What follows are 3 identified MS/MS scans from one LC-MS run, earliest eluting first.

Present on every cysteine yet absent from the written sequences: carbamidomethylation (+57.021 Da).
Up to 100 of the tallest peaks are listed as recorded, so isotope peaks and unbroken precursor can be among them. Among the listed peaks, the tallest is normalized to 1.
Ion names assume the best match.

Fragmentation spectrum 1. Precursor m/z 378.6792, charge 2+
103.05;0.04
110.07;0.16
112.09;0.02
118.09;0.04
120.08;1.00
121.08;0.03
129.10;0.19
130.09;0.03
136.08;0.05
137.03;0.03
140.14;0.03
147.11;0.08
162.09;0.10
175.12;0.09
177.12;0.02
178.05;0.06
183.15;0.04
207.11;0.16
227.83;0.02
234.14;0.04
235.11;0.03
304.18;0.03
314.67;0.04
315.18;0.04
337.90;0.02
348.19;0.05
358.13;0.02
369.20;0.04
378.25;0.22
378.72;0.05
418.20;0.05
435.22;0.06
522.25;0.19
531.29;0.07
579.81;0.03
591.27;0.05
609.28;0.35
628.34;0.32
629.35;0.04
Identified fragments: y1 +K = 147.11, y2 +S = 234.14, y3 +N = 348.19, y4 +S = 435.22, y5 +S = 522.25, y6 +S = 609.28, b2 +FS = 235.11, y1-H2O = 129.10, y1-NH3 = 130.09, y6-H2O = 591.27, a2 = 207.11, F immonium = 120.08, F immonium isotope = 121.08
Shortlist:
1. FSSSNSK	almost certain

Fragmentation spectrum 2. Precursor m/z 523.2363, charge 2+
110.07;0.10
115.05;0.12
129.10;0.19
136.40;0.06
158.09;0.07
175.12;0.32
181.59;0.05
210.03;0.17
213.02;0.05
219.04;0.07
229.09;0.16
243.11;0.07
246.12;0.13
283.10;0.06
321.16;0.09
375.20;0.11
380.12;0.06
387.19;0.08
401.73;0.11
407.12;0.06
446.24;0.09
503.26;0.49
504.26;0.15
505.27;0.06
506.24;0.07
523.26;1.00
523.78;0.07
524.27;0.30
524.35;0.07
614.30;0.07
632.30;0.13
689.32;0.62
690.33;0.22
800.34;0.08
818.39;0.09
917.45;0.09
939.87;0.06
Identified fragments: y1 +R = 175.12, y3 +AE = 375.20, y4 +A = 446.24, y5 +G = 503.26, y6 +E = 632.30, y7 +G = 689.32, b2 +GG = 115.05, b3 +N = 229.09, y1-NH3 = 158.09, y6-H2O = 614.30, int. NQ = 243.11, y5 isotope = 504.26, y7 isotope = 690.33
Shortlist:
1. GGNQGEGAAER	almost certain

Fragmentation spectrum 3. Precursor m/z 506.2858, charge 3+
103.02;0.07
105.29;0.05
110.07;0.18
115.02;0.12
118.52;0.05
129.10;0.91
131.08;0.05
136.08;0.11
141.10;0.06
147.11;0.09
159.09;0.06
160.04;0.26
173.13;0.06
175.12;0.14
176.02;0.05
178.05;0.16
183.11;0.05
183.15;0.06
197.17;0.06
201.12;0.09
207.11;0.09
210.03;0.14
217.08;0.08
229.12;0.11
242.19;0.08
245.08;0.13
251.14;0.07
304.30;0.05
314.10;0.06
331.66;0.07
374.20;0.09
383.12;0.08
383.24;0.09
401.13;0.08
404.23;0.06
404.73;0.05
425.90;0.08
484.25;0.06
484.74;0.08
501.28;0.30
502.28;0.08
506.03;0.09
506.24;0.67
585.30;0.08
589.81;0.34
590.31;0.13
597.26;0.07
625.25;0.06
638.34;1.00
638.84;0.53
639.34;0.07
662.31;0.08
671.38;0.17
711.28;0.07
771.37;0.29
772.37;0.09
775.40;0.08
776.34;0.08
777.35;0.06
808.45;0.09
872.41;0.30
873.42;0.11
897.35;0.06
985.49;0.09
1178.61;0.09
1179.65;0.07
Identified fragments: y1 +R = 175.12, y3 +TQ = 404.23, y4 +P = 501.28, y4++ = 251.14, y6 +GL = 671.38, y7 +H = 808.45, y8++ +C = 484.74, y10 +PL = 1178.61, y10++ = 589.81, y11++ +P = 638.34, y11+++ = 425.90, b2 +KL = 242.19, y4-NH3 = 484.25, int. PPLCHG = 662.31, H immonium = 110.07, y4 isotope = 502.28, y11++ isotope = 638.84, y11++ 2nd isotope = 639.34
Shortlist:
1. KLPPLCHGLPTQR	almost certain
Further peaks fit a co-eluting peptide: IDESSLTGESDHVK, 3+, precursor 506.24. Ions: y1 = 147.11, b2 = 229.12, y3 = 383.24, y5 = 585.30, y7 = 771.37, y8 = 872.41

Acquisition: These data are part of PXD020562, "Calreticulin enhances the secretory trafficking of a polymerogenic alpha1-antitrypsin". Sample species: Homo sapiens. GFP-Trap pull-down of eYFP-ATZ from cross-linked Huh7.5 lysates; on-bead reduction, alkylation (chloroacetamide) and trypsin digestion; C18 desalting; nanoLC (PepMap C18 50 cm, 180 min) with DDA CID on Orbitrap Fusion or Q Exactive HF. Sample details: strain: Huh7.5; material: hepatoma cells; treatment: transfected with eYFP-ATZ; extract: GFP-Trap pull-down of eYFP-ATZ. enzyme=trypsin. Fragmentation mode: HCD.